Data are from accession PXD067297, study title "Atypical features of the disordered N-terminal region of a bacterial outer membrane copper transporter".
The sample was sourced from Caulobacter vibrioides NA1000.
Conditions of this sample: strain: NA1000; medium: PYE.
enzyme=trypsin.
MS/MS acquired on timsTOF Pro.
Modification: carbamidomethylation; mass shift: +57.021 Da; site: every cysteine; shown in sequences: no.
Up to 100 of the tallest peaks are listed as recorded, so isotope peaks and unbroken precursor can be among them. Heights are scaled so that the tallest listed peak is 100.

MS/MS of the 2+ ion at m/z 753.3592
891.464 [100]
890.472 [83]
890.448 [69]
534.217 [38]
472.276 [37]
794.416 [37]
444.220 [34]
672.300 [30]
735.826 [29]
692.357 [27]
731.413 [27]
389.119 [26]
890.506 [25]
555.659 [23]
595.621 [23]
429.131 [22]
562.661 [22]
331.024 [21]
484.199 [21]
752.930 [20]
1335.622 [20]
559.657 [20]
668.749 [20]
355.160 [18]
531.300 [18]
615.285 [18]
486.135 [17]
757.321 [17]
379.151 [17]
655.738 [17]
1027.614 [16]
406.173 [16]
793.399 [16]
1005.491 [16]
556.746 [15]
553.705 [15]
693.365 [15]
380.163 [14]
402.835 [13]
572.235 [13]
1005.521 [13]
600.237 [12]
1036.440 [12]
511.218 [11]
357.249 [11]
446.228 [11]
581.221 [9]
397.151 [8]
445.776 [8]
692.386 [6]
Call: GLSDENPTGYDPLK
Match confidence: 0.90
Mods: none | Elemental formula: C65H100N16O25 | Calculated mass: 1504.7046 Da | Intensity explained: 25% | Backbone bonds with an ion: 6 of 13 | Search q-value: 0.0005 | From protein: Polyribonucleotide nucleotidyltransferase (pnp, B8GWZ0) | Neutral mass: 1504.704 Da
Peak assignments:
357.249  y3
472.276  y4
692.357  y6
793.399  y7
890.472  y8
1335.622  y12
355.160  b4-H2O
484.199  b5-H2O
534.217  internal PTGYD
693.365  y6 isotope